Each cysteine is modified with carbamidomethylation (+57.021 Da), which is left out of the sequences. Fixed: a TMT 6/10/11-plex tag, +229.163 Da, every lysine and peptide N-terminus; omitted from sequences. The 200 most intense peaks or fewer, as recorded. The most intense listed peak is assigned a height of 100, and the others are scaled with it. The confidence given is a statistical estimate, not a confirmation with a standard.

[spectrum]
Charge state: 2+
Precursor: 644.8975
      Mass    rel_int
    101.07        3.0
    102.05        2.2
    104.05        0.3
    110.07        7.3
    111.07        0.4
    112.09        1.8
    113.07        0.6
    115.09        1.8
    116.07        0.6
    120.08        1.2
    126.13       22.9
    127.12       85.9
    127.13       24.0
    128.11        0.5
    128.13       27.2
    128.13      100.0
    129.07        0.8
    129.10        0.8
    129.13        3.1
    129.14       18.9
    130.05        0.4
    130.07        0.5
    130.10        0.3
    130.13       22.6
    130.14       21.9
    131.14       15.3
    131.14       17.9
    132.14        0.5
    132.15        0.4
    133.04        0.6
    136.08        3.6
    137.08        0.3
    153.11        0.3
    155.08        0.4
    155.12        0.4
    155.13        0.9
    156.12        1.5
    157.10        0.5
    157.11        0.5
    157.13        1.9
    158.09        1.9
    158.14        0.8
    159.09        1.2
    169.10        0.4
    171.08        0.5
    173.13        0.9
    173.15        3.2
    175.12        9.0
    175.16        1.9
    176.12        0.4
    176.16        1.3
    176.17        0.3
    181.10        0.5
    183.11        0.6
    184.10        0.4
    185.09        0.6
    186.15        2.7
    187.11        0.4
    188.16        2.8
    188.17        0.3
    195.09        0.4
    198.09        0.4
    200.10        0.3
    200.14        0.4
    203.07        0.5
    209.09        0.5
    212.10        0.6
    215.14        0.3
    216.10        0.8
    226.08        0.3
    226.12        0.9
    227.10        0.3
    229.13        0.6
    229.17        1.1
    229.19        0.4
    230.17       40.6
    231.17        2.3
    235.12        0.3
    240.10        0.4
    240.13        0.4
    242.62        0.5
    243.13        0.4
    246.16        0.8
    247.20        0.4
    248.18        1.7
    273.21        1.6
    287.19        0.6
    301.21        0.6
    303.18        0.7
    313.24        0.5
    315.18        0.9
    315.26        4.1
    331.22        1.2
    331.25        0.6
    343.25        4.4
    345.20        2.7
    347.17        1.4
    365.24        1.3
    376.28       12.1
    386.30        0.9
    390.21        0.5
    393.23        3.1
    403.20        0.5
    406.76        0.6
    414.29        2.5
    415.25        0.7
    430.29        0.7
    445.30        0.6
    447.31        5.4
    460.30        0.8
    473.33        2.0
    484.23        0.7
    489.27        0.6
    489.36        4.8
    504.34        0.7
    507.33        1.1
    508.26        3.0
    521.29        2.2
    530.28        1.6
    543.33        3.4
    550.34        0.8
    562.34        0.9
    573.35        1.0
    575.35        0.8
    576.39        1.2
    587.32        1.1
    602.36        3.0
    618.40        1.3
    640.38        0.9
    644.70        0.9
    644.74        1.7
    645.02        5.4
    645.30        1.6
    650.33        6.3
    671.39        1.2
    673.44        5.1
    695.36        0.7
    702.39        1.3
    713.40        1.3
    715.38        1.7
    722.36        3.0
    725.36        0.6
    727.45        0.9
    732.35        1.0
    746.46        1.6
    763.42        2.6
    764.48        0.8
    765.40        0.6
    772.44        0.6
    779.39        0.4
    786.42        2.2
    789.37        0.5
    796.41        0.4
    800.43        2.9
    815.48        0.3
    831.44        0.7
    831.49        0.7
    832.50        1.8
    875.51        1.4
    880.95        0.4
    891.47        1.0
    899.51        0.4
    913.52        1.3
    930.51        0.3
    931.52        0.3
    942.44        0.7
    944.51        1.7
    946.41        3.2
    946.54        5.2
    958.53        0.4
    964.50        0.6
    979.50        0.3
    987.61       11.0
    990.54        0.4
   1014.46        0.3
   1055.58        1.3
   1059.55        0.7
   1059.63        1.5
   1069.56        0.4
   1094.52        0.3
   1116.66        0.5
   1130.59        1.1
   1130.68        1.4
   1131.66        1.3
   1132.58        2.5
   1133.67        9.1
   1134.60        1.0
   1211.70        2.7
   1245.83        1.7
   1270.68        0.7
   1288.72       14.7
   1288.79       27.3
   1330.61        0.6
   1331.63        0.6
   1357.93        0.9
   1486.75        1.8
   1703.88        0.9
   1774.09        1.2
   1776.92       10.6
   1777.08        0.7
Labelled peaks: 101.07 [imm(Q)] | 102.05 [imm(E)] | 126.13 [reporter] | 127.12 [reporter] | 127.13 [reporter] | 128.13 [reporter] | 128.13 [reporter] | 129.13 [reporter] | 129.14 [reporter] | 130.13 [reporter] | 130.14 [reporter] | 131.14 [reporter] | 131.14 [reporter] | 132.14 [reporter iso1] | 132.15 [reporter iso1] | 230.17 [tag ion] | 231.17 [tag ion iso1] | 315.26 [a1] | 343.25 [b1] | 376.28 [y1] | 386.30 [a2] | 414.29 [b2] | 489.36 [y2] | 543.33 [b3] | 618.40 [y3] | 671.39 [b4] | 746.46 [y4] | 772.44 [a5] | 800.43 [b5] | 875.51 [y5] | 913.52 [b6] | 946.54 [y6] | 1288.79 [prec]
Hits:
- IAEQELK | 0.98
Calculated monoisotopic mass: 1287.7804 Da; Error: +0.0 ppm; Cleavages seen: 6 of 6; From protein: Nesprin-2 (SYNE2, Q8WXH0); Species: Homo sapiens

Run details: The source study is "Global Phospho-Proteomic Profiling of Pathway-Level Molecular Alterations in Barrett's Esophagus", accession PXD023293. This one is from Homo sapiens. Sample conditions: material: esophageal biopsy; multiplexed: Barrett's esophagus, paired adjacent normal and non-Barrett's control biopsies. Digestion enzyme: trypsin. These spectra were measured on Q Exactive HF-X. Charge deconvolution was applied to those fragments whose charge was readable.